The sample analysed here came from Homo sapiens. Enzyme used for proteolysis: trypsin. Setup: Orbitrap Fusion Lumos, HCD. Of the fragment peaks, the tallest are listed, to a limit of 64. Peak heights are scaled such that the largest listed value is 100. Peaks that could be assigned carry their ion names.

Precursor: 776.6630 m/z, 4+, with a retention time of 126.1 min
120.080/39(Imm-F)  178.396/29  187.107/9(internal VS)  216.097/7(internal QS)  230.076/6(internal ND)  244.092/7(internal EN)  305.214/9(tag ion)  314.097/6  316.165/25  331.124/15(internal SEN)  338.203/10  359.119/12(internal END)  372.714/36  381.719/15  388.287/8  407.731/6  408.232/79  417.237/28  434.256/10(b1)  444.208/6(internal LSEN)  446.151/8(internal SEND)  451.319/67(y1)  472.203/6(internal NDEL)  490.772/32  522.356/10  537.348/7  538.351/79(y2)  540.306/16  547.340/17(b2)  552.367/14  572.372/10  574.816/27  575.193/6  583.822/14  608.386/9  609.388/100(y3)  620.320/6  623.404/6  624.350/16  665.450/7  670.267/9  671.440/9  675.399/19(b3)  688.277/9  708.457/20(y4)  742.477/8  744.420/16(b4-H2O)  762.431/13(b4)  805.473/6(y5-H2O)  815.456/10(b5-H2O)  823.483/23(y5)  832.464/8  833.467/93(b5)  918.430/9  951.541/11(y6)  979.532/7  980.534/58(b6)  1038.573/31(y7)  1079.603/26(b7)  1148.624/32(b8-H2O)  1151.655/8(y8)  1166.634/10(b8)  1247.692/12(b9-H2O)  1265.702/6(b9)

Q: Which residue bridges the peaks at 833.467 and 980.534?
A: A gap of 147.067 fits phenylalanine (F), residue mass 147.068.

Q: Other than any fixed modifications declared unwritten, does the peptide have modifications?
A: Yes - a TMTpro tag on the N-terminus and a TMTpro tag on K23.

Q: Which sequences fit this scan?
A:
* (+304.21)-EIQSAFVSVLSENDELSQDVASK(+304.21)	very strong, 99%

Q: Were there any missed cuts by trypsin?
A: No, none.

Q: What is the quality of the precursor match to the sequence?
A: Since the calculated m/z is 776.6627, the error works out to +0.4 ppm.